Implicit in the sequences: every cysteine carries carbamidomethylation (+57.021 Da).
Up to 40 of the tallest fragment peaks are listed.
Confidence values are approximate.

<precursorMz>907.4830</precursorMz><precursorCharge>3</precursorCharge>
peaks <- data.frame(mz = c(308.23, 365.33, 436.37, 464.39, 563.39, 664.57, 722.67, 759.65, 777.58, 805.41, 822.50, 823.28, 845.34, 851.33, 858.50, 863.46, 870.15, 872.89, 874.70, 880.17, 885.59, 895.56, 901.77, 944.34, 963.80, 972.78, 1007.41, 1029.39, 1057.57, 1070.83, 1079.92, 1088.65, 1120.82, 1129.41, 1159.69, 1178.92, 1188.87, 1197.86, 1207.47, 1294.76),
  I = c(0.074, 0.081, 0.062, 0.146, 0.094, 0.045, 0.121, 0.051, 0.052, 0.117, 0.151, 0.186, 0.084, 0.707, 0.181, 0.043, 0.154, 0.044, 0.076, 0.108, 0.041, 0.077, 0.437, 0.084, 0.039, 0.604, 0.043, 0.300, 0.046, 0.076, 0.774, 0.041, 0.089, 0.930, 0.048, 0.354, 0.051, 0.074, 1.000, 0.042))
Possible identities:
- LGHGVVTIGKDAEGARADVEESLAVAR (99%)
Chemical formula: C115H194N36O40
Calculated monoisotopic mass: 2719.4253 Da
Precursor neutral mass: 2719.427 Da
Stretches of unproven order: G2-H3, A12-E13, G14-R16, D18-A24, V25-R27
Peak labels: b3 = 308.23, b4 = 365.33, a5 = 436.37, b5 = 464.39, b6 = 563.39, b7 = 664.57, y14 2+ = 722.67, b8-H2O = 759.65, b8 = 777.58, y24 3+ = 805.41, y16 2+ = 822.50, y26 3+ = 870.15, y17 2+ = 880.17, prec-H2O 3+ = 901.77, y18 2+ = 944.34, y19-H2O 2+ = 963.80, y19 2+ = 972.78, y20 2+ = 1029.39, y21 2+ = 1079.92, y10 = 1088.65, y22 2+ = 1129.41, y11 = 1159.69, y23 2+ = 1178.92, b24 2+ = 1188.87, y24 2+ = 1207.47

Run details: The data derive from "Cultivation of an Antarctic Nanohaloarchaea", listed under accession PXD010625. Sample details: run type: fraction series; organism: Candidatus Nanohaloarchaeum antarcticus with Halorubrum lacusprofundi (enrichment co-culture); material: cells (whole cell protein extract); extract: SDS-PAGE gel slice, in-gel trypsin digest; fraction: gel slice 52-95 kDa. Proteins were subjected to digestion with trypsin. Mass spectrometer used: Orbitrap Fusion Lumos. Expect fragment mass errors of up to 0.5 m/z.